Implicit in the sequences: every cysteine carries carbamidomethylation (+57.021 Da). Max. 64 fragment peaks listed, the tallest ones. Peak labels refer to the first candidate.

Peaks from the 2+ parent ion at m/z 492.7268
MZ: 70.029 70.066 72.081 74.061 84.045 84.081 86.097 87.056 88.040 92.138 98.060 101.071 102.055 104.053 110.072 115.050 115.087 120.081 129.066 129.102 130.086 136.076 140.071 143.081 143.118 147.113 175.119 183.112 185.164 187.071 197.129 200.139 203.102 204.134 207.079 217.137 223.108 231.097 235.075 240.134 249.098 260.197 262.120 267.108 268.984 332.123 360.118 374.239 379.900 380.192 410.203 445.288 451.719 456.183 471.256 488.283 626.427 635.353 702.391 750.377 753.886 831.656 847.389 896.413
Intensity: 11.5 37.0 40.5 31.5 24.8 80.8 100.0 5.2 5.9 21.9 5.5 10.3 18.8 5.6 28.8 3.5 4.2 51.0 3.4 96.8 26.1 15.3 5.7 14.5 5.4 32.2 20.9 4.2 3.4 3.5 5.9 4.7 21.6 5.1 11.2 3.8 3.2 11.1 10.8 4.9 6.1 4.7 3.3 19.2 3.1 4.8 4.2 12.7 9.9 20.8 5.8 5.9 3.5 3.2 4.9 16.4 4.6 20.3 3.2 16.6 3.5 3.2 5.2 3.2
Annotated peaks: imm. K-NH3 84.081, imm. L/I 86.097, imm. N 87.056, imm. D 88.040, imm. M 104.053, imm. F 120.081, y1-H2O 129.102, y1-NH3 130.086, y1 147.113, a2 207.079, b2 235.075, y2 260.197, y3 374.239, y7-H2O²⁺ 410.203, y4-NH3 471.256, y4 488.283, y5 635.353, y6 750.377
Peptide call: M[Oxidation]SDFNNLK
Reliability: 0.99
Alternative assignments: -
Chemical formula: C41H65N11O15S
Intensity explained: 51%
Bonds covered: 6 of 7
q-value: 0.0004
From protein: short-chain-enoyl-CoA hydratase (crt, C7G753)
Residues: 1-8
Protein's organism: Roseburia intestinalis
Measured neutral mass: 983.439 Da
Stretches of unproven order: M1-S2

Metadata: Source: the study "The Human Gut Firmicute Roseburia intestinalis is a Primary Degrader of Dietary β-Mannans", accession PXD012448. The sample material stems from Roseburia intestinalis L1-82. The sample: strain: L1-82; genome: PRJNA30005; medium: YCFA with 0.5% glucose; time: mid-exponential phase. The proteins were cleaved with trypsin. The peptide ions were fragmented by HCD; the mass spectrometer was Q Exactive.